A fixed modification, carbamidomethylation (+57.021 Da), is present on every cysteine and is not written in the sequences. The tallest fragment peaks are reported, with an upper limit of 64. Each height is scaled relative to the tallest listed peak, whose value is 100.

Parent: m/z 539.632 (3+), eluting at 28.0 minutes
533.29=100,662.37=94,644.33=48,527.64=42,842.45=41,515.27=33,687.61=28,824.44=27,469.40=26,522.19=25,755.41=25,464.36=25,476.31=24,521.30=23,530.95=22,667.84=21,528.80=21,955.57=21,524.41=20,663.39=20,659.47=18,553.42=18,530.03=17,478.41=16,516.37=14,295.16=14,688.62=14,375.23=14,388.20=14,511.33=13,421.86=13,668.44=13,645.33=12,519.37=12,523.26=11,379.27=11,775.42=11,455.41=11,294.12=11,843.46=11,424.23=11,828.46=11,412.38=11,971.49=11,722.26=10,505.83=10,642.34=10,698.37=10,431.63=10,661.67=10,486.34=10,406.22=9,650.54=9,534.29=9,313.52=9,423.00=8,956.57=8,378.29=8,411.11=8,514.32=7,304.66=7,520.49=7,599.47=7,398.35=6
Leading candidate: IKGVEDISIEGTTVR
P(correct): 99%
Other possibilities: nothing close
Mods: none
Molecular formula: C69H121N19O25
Calculated monoisotopic mass: 1615.8781 Da
Matched intensity: 48%
Cleavages seen: 8 of 14
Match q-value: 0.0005
Protein match: Multidrug efflux system ATP-binding protein Rv1218c (Rv1218c, O86311)
Protein positions: 244-258
Taxon: Mycobacterium tuberculosis
Measured neutral mass: 1615.874 Da
Residues whose order the peaks leave open: I1-V4, E5-D6, T13-R15
Peaks accounted for: y5 533.29; y6 662.37; y6-H2O 644.33; b8 842.45; y5-H2O 515.27; b8-H2O 824.44; b7 755.41; y4 476.31; b9 955.57; y6 13C 663.39; b9++ 478.41; y5-H2O 13C 516.37; y3 375.23; y7++ 388.20; b8++ 421.86; y7 775.42; b8 13C 843.46; b6 642.34; y5 13C 534.29; b9 13C 956.57; b7++ 378.29; b4 398.35

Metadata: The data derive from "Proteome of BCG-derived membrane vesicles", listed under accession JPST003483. Species of origin: Mycobacterium tuberculosis variant bovis BCG. The sample: strain: BCG; material: membrane vesicles; extract: SDS-PAGE in-gel tryptic digest. Protein cleavage by trypsin. Spectrometer: LTQ Orbitrap Velos Pro. The fragment scans are low resolution (about ±0.5 m/z).